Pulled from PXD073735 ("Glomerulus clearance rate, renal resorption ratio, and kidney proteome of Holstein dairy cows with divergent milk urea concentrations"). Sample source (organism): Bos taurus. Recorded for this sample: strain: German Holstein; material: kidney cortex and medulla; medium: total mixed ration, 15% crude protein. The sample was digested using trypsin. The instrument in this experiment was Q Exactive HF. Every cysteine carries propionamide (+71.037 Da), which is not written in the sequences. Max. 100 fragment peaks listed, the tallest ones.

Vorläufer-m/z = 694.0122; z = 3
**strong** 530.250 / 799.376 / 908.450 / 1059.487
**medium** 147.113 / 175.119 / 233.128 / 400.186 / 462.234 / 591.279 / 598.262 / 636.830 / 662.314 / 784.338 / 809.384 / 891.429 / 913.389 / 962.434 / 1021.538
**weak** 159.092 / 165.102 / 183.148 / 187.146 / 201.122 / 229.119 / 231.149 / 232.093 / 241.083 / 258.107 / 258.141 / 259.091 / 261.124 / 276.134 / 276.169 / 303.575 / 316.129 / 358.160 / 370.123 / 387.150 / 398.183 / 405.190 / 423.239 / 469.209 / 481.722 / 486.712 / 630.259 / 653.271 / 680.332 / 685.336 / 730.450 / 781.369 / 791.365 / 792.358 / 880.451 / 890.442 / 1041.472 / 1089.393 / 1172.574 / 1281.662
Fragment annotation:
y1: 147.11
imm. W: 159.09
EV-CO internal: 201.12
EV internal: 229.12
PY-CO internal: 233.13
EE-H2O internal: 241.08
QE internal: 258.11
y2-H2O: 258.14
EE internal: 259.09
PY internal: 261.12
FQ internal: 276.13
b2: 276.17
EW internal: 316.13
EEV internal: 358.16
QEE internal: 387.15
PYH internal: 398.18
y6++: 400.19
b6++: 405.19
b3: 423.24
y3: 462.23
y7++: 481.72
y8++: 530.25
y4: 591.28
PYHAE internal: 598.26
y5: 662.31
b5: 680.33
y6-H2O: 781.37
PYHAEW internal: 784.34
b6-H2O: 791.37
b6-NH3: 792.36
y6: 799.38
b6: 809.38
a7: 880.45
b7-H2O: 890.44
b7-NH3: 891.43
b7: 908.45
y7: 962.43
b8: 1021.54
y8-H2O: 1041.47
y8: 1059.49
y9: 1172.57
b10: 1281.66
Proposed peptide: KFFQEEVIPYHAEWEK
Assignment confidence: firm, 99%
Elemental formula: C100H138N22O27
Precursor mass error: +2.2 ppm
Source protein: Long-chain specific acyl-CoA dehydrogenase, mitochondrial (ACADL, A0AAA9U0U6)
Taxon: Bos taurus